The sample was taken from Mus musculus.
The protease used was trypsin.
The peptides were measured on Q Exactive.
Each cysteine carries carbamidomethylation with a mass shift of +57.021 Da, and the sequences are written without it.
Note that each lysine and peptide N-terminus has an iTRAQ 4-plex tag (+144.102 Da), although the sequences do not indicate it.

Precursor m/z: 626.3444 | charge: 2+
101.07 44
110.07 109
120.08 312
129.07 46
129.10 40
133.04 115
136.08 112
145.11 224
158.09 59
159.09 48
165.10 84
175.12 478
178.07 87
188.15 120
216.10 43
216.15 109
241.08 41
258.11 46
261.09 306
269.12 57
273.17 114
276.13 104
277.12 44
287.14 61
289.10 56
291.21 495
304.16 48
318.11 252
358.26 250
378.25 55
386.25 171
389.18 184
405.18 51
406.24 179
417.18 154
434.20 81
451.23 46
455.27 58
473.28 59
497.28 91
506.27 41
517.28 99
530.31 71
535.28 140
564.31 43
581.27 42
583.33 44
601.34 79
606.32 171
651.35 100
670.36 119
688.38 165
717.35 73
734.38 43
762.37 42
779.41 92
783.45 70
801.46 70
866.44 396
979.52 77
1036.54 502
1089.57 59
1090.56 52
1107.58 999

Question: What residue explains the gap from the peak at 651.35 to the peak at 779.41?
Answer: Subtraction gives 128.06, which matches the residue mass of glutamine (Q) (128.06).

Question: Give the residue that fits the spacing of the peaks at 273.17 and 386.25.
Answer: Measured gap 113.08 versus residue mass 113.08: a match to leucine or isoleucine (L/I).

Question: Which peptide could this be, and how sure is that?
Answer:
#1 AGLSQSLFER, probability 99%

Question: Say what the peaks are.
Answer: 1036.54 -> y9 | 175.12 -> y1 | 866.44 -> y7 | 120.08 -> imm F | 358.26 -> a3 | 145.11 -> whole tag | 386.25 -> b3 | 688.38 -> b6 | 188.15 -> a1 | 670.36 -> b6-H2O | 273.17 -> b2 | 216.15 -> b1 | 651.35 -> y5 | 779.41 -> y6 | 434.20 -> y3-NH3 | 601.34 -> b5 | 979.52 -> y8 | 783.45 -> b7-H2O | 801.46 -> b7 | 287.14 -> y2-NH3 | 158.09 -> y1-NH3 | 473.28 -> b4 | 455.27 -> b4-H2O | 304.16 -> y2 | 451.23 -> y3 | 101.07 -> imm Q | 583.33 -> b5-H2O | 277.12 -> internal FE | 564.31 -> y4 | 216.10 -> internal SQ | 762.37 -> y6-NH3

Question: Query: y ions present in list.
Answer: y1, y2, y3, y4, y5, y6, y7, y8 and y9.

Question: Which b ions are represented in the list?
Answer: b1, b2, b3, b4, b5, b6 and b7.

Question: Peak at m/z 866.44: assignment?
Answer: Peak m/z 866.44 -> y7: the last 7 residues (SQSLFER), charge 1+.